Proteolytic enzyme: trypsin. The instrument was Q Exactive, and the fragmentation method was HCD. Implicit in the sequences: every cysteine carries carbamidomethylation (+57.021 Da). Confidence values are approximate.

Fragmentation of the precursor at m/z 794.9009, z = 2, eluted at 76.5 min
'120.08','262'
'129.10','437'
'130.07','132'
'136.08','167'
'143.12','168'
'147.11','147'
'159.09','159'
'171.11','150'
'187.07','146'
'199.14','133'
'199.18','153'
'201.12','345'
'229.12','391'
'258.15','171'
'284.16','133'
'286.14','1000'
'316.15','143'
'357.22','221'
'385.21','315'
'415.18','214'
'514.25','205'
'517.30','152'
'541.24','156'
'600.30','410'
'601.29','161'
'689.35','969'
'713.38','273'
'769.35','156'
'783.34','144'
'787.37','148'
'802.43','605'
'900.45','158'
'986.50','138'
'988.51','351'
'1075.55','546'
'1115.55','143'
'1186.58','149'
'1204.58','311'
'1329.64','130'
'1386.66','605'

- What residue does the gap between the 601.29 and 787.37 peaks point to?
  The gap is 186.08, which matches tryptophan (W), residue mass 186.08.

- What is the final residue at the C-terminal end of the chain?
  Alanine, symbol A.

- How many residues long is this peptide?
  15 residues in total.

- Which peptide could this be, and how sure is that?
  ADVVESWIGDKEGIA (99%)

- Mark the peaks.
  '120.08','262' [?]
'129.10','437' [?]
'130.07','132' [?]
'136.08','167' [?]
'143.12','168' [int. IG-CO]
'147.11','147' [?]
'159.09','159' [imm W]
'171.11','150' [int. IG]
'187.07','146' [b2]
'199.14','133' [int. VV]
'199.18','153' [?]
'201.12','345' [int. VE-CO]
'229.12','391' [int. VE]
'258.15','171' [a3]
'284.16','133' [?]
'286.14','1000' [b3]
'316.15','143' [int. VES]
'357.22','221' [a4]
'385.21','315' [b4]
'415.18','214' [?]
'514.25','205' [b5]
'517.30','152' [y5]
'541.24','156' [?]
'600.30','410' [?]
'601.29','161' [b6]
'689.35','969' [y7]
'713.38','273' [?]
'769.35','156' [b7-H2O]
'783.34','144' [?]
'787.37','148' [b7]
'802.43','605' [y8]
'900.45','158' [b8]
'986.50','138' [?]
'988.51','351' [y9]
'1075.55','546' [y10]
'1115.55','143' [?]
'1186.58','149' [y11-H2O]
'1204.58','311' [y11]
'1329.64','130' [b12]
'1386.66','605' [b13]

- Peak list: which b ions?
  b2, b3, b4, b5, b6, b7, b8, b12 and b13.

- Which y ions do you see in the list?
  y5, y7, y8, y9, y10 and y11.

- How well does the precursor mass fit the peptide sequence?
  We calculate m/z 794.8963, so the error is +5.8 ppm.

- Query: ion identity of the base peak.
  The ion at m/z 286.14 is b3, corresponding to the first 3 residues (ADV), charge 1+.